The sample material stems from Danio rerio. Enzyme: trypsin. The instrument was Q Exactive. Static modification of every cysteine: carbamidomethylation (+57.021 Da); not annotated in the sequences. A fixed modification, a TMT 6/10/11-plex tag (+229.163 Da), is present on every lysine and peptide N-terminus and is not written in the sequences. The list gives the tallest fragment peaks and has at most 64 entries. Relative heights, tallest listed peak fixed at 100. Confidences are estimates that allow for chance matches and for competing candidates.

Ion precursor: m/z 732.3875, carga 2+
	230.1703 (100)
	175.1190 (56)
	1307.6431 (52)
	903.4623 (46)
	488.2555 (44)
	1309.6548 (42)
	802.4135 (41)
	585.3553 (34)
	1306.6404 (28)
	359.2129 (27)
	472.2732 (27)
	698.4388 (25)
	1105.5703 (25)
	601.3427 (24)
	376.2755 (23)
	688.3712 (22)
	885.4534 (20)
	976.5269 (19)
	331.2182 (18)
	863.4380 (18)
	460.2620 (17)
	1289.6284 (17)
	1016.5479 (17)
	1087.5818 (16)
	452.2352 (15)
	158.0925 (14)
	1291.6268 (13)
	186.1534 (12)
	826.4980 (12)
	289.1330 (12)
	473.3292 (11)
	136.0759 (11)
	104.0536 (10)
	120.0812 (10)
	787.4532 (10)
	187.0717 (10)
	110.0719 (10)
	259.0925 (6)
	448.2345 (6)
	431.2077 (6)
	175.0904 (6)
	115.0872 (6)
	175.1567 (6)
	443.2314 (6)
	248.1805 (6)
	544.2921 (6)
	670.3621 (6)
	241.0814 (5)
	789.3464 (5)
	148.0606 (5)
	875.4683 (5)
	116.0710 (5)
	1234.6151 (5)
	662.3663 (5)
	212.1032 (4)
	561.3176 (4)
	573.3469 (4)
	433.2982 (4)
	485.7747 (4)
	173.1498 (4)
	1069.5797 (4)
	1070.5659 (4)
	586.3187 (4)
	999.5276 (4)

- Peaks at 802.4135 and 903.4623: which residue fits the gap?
  Gap 101.0488: threonine (T), residue mass 101.0477.

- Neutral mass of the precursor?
  From (m/z − 1.00728) × 2 we get 1462.760 Da.

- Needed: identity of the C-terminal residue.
  The residue is arginine (R).

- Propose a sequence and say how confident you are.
  1) EELSNTLAAMR	0.99

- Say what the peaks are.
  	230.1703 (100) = intact tag
	175.1190 (56) = y1
	1307.6431 (52) = ?
	903.4623 (46) = b6
	488.2555 (44) = b2
	1309.6548 (42) = ?
	802.4135 (41) = b5
	585.3553 (34) = ?
	1306.6404 (28) = ?
	359.2129 (27) = b1
	472.2732 (27) = ?
	698.4388 (25) = ?
	1105.5703 (25) = y10
	601.3427 (24) = b3
	376.2755 (23) = ?
	688.3712 (22) = b4
	885.4534 (20) = b6-H2O
	976.5269 (19) = y9
	331.2182 (18) = a1
	863.4380 (18) = y8
	460.2620 (17) = a2
	1289.6284 (17) = ?
	1016.5479 (17) = b7
	1087.5818 (16) = b8
	452.2352 (15) = ?
	158.0925 (14) = y1-NH3
	1291.6268 (13) = ?
	186.1534 (12) = ?
	826.4980 (12) = ?
	289.1330 (12) = y2-NH3
	473.3292 (11) = ?
	136.0759 (11) = ?
	104.0536 (10) = M immonium
	120.0812 (10) = ?
	787.4532 (10) = ?
	187.0717 (10) = ?
	110.0719 (10) = ?
	259.0925 (6) = ?
	448.2345 (6) = y4
	431.2077 (6) = y4-NH3
	175.0904 (6) = ?
	115.0872 (6) = ?
	175.1567 (6) = ?
	443.2314 (6) = ?
	248.1805 (6) = ?
	544.2921 (6) = y5-NH3
	670.3621 (6) = b4-H2O
	241.0814 (5) = ?
	789.3464 (5) = ?
	148.0606 (5) = ?
	875.4683 (5) = a6
	116.0710 (5) = ?
	1234.6151 (5) = ?
	662.3663 (5) = y6
	212.1032 (4) = ?
	561.3176 (4) = y5
	573.3469 (4) = a3
	433.2982 (4) = ?
	485.7747 (4) = ?
	173.1498 (4) = ?
	1069.5797 (4) = b8-H2O
	1070.5659 (4) = b8-NH3
	586.3187 (4) = ?
	999.5276 (4) = b7-NH3

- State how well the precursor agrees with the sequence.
  Against the calculated m/z of 732.3899, the error is -3.3 ppm.

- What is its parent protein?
  Large ribosomal subunit protein eL36 (rpl36, Q6Q415), residues 88 to 98.